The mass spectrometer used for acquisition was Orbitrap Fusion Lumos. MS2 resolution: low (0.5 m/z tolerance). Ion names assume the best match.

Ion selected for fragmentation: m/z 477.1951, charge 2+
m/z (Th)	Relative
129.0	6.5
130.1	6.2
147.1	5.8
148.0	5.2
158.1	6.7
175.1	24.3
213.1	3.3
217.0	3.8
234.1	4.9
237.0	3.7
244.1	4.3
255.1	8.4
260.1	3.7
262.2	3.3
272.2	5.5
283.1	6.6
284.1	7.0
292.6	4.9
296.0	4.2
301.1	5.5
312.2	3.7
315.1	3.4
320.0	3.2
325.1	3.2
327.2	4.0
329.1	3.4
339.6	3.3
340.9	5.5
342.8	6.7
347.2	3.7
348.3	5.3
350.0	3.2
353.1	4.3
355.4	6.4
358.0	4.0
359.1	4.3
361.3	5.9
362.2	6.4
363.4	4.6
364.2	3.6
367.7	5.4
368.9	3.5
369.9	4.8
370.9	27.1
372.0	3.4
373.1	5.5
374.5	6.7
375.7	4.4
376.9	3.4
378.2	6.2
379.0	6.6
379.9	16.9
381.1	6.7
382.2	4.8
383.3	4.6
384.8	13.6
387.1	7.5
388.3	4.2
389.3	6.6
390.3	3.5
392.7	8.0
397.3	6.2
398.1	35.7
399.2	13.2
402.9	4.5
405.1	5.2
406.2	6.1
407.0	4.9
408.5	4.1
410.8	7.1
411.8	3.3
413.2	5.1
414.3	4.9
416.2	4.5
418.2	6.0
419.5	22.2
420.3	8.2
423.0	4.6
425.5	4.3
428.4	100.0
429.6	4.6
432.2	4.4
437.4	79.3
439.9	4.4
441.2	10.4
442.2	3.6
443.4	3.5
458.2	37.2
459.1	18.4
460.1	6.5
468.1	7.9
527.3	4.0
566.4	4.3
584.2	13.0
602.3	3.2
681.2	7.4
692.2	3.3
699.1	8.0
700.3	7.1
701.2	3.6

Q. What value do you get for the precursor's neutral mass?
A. 952.376 Da [(m/z − 1.00728) × 2].

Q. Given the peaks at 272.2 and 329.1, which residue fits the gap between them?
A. That is a gap of 56.9, so it matches glycine (G) (residue mass 57.0).

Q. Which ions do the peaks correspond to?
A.
y1: 175.1
b2-NH3: 255.1
b2: 272.2
a3: 301.1
b3: 329.1
y7-H3PO4²⁺: 370.9
b4-H3PO4: 398.1
b4-H3PO4 isotope: 399.2
parent-H3PO4²⁺: 428.4
y4-NH3: 441.2
y4-NH3 isotope: 442.2
y4: 458.2
y5-H3PO4: 527.3
y6-H3PO4: 584.2

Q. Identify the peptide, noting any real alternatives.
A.
- DRGS(ph)PGER: confident, 99%

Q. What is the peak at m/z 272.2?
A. That's b2 at m/z 272.2, in other words the first 2 residues (DR), charge 1+.

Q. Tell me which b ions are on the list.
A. b2 and b3.

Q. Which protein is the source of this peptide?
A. Hypermethylated in cancer 1 protein (Hic1, Q9R1Y5), residues 348 to 355.